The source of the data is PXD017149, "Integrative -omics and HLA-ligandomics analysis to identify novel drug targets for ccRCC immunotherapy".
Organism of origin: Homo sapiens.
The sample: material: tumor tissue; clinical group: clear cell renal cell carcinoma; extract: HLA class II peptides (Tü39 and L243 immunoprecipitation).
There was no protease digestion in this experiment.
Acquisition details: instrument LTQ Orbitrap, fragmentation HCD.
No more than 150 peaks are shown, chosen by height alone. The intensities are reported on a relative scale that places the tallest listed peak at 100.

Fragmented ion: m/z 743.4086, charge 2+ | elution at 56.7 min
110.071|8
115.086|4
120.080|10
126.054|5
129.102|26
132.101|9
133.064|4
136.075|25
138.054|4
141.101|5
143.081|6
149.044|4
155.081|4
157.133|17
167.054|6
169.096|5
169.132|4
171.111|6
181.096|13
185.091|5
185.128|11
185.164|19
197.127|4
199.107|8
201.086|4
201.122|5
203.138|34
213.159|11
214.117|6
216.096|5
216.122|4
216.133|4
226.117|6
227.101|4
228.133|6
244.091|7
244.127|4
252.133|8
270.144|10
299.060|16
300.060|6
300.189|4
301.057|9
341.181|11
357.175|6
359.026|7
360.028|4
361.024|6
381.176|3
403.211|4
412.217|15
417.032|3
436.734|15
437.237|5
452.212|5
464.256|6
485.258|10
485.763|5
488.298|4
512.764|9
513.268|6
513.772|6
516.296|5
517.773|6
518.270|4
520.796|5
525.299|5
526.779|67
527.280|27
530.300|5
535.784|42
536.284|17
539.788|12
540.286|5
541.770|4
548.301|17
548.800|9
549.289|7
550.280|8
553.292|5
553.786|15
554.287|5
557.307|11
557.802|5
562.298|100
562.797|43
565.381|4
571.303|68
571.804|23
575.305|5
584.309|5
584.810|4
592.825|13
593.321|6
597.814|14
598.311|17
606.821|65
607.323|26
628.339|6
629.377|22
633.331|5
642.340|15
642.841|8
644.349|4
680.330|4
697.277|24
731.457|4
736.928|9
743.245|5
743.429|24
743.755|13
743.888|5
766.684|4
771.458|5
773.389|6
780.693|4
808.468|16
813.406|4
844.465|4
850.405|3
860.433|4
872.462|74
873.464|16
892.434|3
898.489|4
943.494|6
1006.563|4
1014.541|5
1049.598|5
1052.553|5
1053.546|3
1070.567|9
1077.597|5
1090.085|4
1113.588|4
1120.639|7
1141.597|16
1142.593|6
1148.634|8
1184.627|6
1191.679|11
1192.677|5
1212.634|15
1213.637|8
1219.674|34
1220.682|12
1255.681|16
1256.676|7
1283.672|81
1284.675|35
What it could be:
* VM[Oxidation]RIINEPTAAAIA | confident
Modified residues: oxidation on M2
Elemental formula: C64H112N18O20S
Calculated monoisotopic mass: 1484.8021 Da
Mass error: +0.4 ppm
Backbone bonds with an ion: 9 of 13
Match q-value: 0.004
Source protein: Endoplasmic reticulum chaperone BiP (HSPA5, P11021)
Protein's organism: Homo sapiens
Precursor neutral mass: 1484.803 Da
Assignments:
mz,ion
562.298,b10-H2O++
1283.672,b12
872.462,b7
571.303,b10++
526.779,b9-H2O++
606.821,b11++
562.797,b10-H2O++ isotope
535.784,b9++
1284.675,b12 isotope
203.138,y2
1219.674,b12-CH4SO
527.280,b9-H2O++ isotope
607.323,b11++ isotope
571.804,b10++ isotope
629.377,b5
598.311,b11-NH3++
536.284,b9++ isotope
1255.681,a12
873.464,b7 isotope
1141.597,b10
808.468,b7-CH4SO
642.340,b12++
412.217,int(PTAAA)
1212.634,b11
436.734,b7++
597.814,b11-H2O++
181.096,int(PT-H2O)
1220.682,b12-CH4SO isotope
185.128,y2-H2O
341.181,int(PTAA)
485.258,b8++
270.144,int(PTA)
1070.567,b9
199.107,int(PT)
252.133,int(PTA-H2O)
1213.637,b11 isotope
1148.634,b11-CH4SO
642.841,b12++ isotope
244.091,int(NE)
1256.676,a12 isotope
171.111,int(PT-CO)
228.133,int(IN)
357.175,int(INE)
143.081,int(AA)
1142.593,b10 isotope
226.117,int(TAA-H2O)
214.117,int(AAA)
1077.597,b10-CH4SO
516.296,b4
633.331,b12-H2O++
525.299,int(PTAAAI)
437.237,b7++ isotope
216.096,int(NE-CO)
1052.553,b9-H2O
485.763,b8++ isotope
115.086,int(AA-CO)
244.127,int(TAA)
488.298,a4
1006.563,b9-CH4SO
227.101,int(EP)
565.381,b5-CH4SO
403.211,b3
844.465,a7